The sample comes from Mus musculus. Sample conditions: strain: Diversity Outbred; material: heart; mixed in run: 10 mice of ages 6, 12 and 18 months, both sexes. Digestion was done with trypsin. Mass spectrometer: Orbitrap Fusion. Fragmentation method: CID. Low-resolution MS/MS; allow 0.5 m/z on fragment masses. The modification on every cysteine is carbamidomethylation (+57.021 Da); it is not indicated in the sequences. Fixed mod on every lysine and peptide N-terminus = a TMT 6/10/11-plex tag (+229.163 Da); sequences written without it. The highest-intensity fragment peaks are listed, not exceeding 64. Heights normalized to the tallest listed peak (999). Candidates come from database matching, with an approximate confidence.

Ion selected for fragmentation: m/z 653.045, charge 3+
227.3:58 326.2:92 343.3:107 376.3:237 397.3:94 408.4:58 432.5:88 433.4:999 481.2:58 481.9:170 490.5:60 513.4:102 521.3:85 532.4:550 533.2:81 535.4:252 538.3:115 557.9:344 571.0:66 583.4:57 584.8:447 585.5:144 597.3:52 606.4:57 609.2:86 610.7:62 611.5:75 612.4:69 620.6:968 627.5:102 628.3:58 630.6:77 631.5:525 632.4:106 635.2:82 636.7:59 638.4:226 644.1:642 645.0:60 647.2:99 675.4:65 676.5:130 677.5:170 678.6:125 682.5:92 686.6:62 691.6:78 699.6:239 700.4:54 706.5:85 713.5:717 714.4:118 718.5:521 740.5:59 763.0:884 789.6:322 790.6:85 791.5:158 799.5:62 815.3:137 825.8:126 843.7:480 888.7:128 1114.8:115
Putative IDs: {"VIYTHPEVAWVGK": "very high"}
Explained intensity: 60%
Protein's organism: Mus musculus
Measured neutral mass: 1956.113 Da
Peptide ends: one end was not made by the enzyme
Residues whose order the peaks leave open: I2-T4, P6-E7
Matched peaks: y2 (433.4); b9++ (620.6); b11++ (763.0); b10++ (713.5); y3 (532.4); y4 (718.5); b5 (843.7); b8++ (584.8); y8++ (557.9); y5 (789.6); b7++ (535.4); y1 (376.3); b12++ (791.5); y12++ (815.3); y6 (888.7); y8 (1114.8); precursor-H2O+++ (647.2); y5 isotope (790.6); b4 (706.5); b9-H2O++ (611.5)